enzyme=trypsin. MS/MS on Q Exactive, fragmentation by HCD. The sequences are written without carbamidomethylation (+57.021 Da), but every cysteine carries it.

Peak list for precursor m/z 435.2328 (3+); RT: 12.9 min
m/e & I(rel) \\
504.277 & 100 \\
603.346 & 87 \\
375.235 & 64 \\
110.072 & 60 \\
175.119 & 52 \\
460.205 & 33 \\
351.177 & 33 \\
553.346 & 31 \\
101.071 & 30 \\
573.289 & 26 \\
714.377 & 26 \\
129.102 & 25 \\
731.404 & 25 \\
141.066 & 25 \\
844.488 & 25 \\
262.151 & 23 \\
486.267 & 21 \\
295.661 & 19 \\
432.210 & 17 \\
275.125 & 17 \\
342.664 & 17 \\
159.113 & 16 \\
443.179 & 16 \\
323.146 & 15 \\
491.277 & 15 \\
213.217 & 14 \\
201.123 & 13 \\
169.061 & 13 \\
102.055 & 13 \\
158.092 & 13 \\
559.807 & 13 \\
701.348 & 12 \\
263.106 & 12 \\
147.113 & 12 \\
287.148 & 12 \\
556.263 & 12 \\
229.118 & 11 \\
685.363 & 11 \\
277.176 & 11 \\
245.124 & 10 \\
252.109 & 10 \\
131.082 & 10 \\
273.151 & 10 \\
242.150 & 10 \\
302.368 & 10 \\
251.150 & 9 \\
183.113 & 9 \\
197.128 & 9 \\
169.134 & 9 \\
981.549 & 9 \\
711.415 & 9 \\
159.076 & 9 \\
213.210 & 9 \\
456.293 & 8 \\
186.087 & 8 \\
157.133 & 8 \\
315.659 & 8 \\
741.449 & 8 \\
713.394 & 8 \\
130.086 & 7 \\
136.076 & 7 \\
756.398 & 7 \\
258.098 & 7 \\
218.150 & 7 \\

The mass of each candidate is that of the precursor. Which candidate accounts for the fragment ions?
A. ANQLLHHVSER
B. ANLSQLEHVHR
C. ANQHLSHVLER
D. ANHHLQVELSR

Choice D (ANHHLQVELSR). Count the b and y ions that match: 3 for A, 4 for B, 3 for C and 17 for D.

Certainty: firm
Peak assignments: 101.071 Q immonium, 102.055 E immonium, 110.072 H immonium, 158.092 a2, 169.061 b2-NH3, 175.119 y1, 183.113 internal LS-H2O, 186.087 b2, 201.123 internal LS, 229.118 internal VE, 242.150 internal LQ, 245.124 y2-NH3, 251.150 internal HL, 252.109 internal NH, 262.151 y2, 275.125 internal HH, 287.148 b5(2+), 323.146 b3, 342.664 b6-NH3(2+), 351.177 b6(2+), 375.235 y3, 432.210 a4, 443.179 b4-NH3, 460.205 b4, 486.267 y4-H2O, 491.277 y8(2+), 504.277 y4, 556.263 b5-NH3, 559.807 y9(2+), 573.289 b5, 603.346 y5, 701.348 b6, 713.394 y6-H2O, 714.377 y6-NH3, 731.404 y6, 844.488 y7, 981.549 y8